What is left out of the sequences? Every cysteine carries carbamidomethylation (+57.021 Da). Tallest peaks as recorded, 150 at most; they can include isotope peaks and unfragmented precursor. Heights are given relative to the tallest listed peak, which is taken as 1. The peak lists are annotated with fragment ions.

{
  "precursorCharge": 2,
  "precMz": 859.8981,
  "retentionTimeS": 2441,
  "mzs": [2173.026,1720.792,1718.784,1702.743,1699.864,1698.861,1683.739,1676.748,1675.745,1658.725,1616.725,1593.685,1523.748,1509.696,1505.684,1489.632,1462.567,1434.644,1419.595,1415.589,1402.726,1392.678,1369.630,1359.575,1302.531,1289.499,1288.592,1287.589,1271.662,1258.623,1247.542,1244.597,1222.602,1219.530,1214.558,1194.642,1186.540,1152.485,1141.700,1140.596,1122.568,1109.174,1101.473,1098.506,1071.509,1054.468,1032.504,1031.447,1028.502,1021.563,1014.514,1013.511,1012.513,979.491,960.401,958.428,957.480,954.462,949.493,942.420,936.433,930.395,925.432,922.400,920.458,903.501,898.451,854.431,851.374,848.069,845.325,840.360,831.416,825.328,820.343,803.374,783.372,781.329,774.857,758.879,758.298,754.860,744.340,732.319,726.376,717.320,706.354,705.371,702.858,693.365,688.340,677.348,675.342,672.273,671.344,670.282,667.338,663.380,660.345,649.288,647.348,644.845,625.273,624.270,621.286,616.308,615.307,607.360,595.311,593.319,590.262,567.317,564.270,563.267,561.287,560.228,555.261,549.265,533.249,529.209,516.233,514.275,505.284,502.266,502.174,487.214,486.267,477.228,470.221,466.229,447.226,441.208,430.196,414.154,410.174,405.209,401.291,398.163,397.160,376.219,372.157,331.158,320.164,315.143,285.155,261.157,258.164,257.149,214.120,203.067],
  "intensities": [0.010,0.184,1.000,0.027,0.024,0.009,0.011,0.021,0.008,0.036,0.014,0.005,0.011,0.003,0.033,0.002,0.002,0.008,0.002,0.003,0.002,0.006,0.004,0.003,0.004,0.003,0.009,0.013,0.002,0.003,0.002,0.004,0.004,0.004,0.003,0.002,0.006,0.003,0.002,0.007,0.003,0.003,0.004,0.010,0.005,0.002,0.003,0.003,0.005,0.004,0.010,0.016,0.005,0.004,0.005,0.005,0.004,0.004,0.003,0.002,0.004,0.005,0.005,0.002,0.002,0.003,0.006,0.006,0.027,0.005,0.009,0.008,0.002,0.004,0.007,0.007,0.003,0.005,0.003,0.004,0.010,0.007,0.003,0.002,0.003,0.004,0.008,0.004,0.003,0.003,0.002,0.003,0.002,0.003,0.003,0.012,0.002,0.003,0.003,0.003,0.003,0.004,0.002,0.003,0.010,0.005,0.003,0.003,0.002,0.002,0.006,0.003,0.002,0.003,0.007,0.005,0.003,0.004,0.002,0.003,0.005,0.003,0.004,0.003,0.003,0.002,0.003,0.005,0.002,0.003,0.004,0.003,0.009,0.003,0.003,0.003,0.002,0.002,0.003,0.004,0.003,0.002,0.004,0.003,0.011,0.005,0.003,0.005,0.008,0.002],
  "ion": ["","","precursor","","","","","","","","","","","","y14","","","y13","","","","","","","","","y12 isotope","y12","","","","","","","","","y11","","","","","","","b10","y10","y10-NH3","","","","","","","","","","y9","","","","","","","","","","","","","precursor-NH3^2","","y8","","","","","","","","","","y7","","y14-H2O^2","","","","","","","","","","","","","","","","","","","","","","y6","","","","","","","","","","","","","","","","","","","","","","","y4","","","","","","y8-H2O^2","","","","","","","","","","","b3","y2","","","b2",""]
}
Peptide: NVAFTDILSDGSSENK, carrying a sodium ion in place of a proton (+21.982 Da) at an undetermined site - low
Precursor neutral mass: 1717.782 Da

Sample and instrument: The sample is from Flavobacterium johnsoniae. Protease for the digest: trypsin. Data were collected on timsTOF Pro.